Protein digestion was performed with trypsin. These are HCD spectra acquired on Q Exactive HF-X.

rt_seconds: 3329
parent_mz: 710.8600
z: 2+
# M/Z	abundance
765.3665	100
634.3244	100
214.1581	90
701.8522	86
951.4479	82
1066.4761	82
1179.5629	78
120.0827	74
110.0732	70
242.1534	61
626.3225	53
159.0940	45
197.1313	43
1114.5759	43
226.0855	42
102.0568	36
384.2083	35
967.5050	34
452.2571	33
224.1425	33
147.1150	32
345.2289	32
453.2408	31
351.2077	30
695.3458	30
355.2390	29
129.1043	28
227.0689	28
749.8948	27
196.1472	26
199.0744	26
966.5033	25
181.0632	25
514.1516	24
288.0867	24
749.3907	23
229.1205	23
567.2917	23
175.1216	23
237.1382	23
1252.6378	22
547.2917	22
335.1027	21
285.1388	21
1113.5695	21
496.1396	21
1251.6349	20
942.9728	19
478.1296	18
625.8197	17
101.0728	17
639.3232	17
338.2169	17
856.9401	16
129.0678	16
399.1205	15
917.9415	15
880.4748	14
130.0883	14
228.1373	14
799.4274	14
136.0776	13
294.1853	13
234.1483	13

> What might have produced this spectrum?
QLLDWMSSDVAR
Assignment confidence: almost certain

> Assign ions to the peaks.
{"y7": 765.3665, "y6": 634.3244, "a2": 214.1581, "prec-H2O^2+": 701.8522, "y8": 951.4479, "y9": 1066.4761, "y10": 1179.5629, "b2": 242.1534, "imm. W": 159.0940, "b4-H2O": 452.2571, "b2-H2O": 224.1425, "y3": 345.2289, "b4-NH3": 453.2408, "b3": 355.2390, "internal LD": 229.1205, "y1": 175.1216, "y5": 547.2917, "a1": 101.0728, "b5-NH3": 639.3232}
Likely also present: ENGDDVFVHFSAIQSEGFK [z=3] - y1 147.1150, y2 294.1853, y3 351.2077, y6 695.3458, y9 966.5033, y10 1113.5695